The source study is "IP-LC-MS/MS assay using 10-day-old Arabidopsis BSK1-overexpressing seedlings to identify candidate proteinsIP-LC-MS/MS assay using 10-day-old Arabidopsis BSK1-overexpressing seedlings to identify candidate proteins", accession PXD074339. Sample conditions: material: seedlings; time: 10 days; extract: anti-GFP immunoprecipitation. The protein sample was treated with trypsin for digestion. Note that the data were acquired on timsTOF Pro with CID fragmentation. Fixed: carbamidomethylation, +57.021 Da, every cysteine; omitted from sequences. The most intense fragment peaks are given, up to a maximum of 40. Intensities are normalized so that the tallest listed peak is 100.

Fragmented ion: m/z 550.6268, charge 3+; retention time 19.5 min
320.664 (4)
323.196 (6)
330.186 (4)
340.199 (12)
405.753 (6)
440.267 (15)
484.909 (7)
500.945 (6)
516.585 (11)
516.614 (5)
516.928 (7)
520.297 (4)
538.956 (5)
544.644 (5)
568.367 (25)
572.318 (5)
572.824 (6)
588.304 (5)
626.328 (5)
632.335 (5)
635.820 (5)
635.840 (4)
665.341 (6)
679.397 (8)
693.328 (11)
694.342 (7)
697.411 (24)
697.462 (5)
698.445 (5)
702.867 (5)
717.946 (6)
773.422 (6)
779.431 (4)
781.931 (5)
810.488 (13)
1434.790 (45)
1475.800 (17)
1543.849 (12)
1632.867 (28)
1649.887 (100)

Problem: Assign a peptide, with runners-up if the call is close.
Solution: SQYKDAFLEKHGVK (99%)

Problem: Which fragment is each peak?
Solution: 1649.89 [prec], 1434.79 [y12], 568.37 [y5], 697.41 [y6], 440.27 [y4], 810.49 [y7], 340.20 [y6-H2O++], 693.33 [b6], 679.40 [y6-H2O], 694.34 [b12-NH3++], 572.82 [y10++ iso1], 405.75 [y7++], 665.34 [b11-H2O++], 773.42 [y13-NH3++], 702.87 [b12++], 781.93 [y13++], 572.32 [y10++]

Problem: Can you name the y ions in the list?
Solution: y4, y5, y6, y7, y10, y12 and y13.

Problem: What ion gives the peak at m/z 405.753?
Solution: m/z 405.753 = y7++; the last 7 residues (LEKHGVK), charge 2+.